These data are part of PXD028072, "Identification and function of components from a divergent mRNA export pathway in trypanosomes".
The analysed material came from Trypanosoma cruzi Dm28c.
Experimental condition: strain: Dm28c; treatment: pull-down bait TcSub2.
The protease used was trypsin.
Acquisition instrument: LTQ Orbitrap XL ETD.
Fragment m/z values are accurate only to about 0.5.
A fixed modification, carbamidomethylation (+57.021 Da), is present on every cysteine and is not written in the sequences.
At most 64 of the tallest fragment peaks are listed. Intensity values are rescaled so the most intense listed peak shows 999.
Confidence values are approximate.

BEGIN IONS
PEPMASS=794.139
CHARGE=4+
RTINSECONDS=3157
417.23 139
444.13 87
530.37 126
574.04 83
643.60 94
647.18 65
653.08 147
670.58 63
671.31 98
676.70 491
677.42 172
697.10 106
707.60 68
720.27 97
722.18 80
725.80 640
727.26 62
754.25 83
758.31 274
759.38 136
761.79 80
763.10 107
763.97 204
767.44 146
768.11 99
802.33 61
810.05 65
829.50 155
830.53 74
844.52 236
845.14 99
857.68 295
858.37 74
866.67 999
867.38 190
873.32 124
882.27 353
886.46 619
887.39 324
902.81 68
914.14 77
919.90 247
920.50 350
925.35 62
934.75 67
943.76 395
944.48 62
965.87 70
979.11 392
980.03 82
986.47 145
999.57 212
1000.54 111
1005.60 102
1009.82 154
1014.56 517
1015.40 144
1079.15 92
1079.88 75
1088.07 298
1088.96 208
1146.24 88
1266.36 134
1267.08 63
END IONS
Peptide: no confident match
Neutral mass: 3172.527 Da